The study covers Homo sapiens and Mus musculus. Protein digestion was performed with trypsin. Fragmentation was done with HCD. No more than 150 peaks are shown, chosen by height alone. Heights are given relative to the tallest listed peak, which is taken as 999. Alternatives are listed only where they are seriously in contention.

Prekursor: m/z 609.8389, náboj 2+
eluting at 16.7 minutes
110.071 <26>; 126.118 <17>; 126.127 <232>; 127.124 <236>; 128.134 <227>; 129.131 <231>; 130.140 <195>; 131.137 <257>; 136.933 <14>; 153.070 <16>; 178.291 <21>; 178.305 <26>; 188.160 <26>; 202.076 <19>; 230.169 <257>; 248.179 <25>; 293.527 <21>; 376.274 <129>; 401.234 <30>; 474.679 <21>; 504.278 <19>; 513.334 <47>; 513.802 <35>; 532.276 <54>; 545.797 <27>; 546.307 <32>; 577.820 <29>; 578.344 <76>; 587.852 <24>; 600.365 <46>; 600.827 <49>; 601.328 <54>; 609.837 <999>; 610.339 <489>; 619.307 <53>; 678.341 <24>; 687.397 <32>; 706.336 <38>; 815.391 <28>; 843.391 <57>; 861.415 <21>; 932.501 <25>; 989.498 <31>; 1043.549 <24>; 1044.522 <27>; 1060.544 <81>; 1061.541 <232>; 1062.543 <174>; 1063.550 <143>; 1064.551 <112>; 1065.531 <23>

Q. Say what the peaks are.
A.
110.071	imm H
126.118	reporter ion
126.127	reporter ion
127.124	reporter ion
128.134	reporter ion
129.131	reporter ion
130.140	reporter ion
131.137	reporter ion
230.169	cleaved tag
376.274	y1
401.234	b2
504.278	a3
513.334	y2
532.276	b3
600.365	y3
600.827	prec-H2O(2+)
601.328	prec-NH3(2+)
609.837	prec(2+)
610.339	prec(2+)+i
619.307	b4
678.341	a5
687.397	y4
706.336	b5
843.391	b6

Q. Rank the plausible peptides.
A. {"(tmt)-GNMSSHK(tmt)": 0.99}

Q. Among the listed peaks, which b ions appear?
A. b2, b3, b4, b5 and b6.

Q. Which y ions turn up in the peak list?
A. y1, y2, y3 and y4.

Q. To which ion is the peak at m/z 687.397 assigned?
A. The ion observed at m/z 687.397 is y4. It represents the last 4 residues (SSHK), charge 1+.

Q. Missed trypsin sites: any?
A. The peptide contains none.